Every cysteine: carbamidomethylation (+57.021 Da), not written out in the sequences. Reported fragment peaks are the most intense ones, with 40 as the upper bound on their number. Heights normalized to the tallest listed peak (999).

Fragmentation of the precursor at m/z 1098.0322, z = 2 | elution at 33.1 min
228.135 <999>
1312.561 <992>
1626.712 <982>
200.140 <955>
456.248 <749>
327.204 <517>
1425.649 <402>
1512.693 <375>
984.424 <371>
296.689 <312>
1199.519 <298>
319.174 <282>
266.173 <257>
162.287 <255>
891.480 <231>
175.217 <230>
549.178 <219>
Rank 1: NIVEINSINVDSVCSTMGSR
Estimated probability: 90%
Close rivals: none
Formula: C88H151N27O34S2
Mass error: +6.4 ppm
Cleavages seen: 9 of 19
Stretches of unproven order: N1-I2, N9-D11, S12-M17, G18-R20
Fragment assignments: a2 (200.140) | b2 (228.135) | y3 (319.174) | b3 (327.204) | b4 (456.248) | y9 (984.424) | y12 (1312.561) | y13 (1425.649) | y14 (1512.693) | y15 (1626.712)

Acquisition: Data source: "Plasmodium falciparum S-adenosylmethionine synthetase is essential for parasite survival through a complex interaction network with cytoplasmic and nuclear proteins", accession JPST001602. Recorded for this sample: organism: Plasmodium falciparum; strain: NF54; extract: streptavidin pull-down of biotinylated proteins; method: nanoLC-MS/MS Orbitrap Exploris 480 DDA positive mode. The protease here was trypsin. Fragmentation was carried out by HCD.